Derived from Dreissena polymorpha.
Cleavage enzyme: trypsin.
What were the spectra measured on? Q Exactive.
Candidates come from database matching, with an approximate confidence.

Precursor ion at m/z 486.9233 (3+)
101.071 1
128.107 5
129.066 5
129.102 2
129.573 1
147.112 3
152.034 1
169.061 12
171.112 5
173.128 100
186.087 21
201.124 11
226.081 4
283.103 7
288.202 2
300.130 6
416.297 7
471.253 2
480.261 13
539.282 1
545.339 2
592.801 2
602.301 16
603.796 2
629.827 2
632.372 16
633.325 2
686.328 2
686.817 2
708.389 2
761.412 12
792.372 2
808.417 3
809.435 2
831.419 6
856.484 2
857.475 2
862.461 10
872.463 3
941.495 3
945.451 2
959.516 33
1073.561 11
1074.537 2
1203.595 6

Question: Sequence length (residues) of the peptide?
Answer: Peptide length = 13 residues.

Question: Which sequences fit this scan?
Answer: SLGQNPTESEIRK
Reliability: near certain, 99%
Lower-ranked matches: n/a

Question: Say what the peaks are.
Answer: a2 (173.13), y8 (959.52), int GQ (186.09), y5 (632.37), y8++ (480.26), y6 (761.41), b2 (201.12), y9 (1073.56), y7 (862.46), y3 (416.30), int GQN (300.13), int LG (171.11), y1 (147.11), y8-H2O (941.50), y4 (545.34), y8-H2O++ (471.25), y11++ (629.83), y1-H2O (129.10), y10-NH3++ (592.80), imm Q (101.07)

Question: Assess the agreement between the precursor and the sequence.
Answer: Error +0.4 ppm vs. calculated m/z 486.9231.